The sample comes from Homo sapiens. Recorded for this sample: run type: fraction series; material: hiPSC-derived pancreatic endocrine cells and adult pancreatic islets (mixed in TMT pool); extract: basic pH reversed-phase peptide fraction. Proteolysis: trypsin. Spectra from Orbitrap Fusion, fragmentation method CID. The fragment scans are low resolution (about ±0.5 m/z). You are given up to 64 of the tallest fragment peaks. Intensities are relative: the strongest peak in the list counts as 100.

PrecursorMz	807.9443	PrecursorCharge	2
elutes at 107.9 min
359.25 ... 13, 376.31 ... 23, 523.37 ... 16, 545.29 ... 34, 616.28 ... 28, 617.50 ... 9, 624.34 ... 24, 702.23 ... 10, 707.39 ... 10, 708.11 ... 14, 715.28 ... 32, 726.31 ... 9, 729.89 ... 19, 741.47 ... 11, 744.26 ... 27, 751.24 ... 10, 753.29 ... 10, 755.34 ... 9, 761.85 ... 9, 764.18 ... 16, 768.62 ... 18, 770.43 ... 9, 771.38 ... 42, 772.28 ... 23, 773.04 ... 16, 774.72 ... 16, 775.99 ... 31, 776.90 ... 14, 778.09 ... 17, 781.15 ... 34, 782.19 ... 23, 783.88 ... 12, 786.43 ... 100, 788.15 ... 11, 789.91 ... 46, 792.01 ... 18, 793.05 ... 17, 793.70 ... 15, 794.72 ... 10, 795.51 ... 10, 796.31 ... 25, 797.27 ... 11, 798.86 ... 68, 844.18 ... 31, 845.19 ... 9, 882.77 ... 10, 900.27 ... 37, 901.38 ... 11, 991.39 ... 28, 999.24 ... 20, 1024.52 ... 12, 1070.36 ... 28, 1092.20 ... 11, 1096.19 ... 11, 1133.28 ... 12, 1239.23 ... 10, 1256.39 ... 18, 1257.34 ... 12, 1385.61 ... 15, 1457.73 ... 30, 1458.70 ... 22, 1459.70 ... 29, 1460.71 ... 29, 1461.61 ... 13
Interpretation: (tmt)-EGEAVEFTFK(tmt) 0.99
Theoretical neutral mass: 1613.8707 Da; Error: +2.1 ppm; Bonds covered: 8 of 9; Organism: Homo sapiens; Precursor neutral mass: 1613.874 Da; Residues the ladder does not order: G2-E3
Labelled peaks:
- b1 or y1-NH3, 359.25
- y1, 376.31
- y2, 523.37
- b3, 545.29
- b4, 616.28
- y3, 624.34
- b5, 715.28
- y4-H2O, 753.29
- y4, 771.38
- y4 isotope, 772.28
- precursor-H2O^2+, 798.86
- b6, 844.18
- b6 isotope, 845.19
- y5, 900.27
- y5 isotope, 901.38
- b7, 991.39
- y7, 1070.36
- y9, 1256.39
- y9 isotope, 1257.34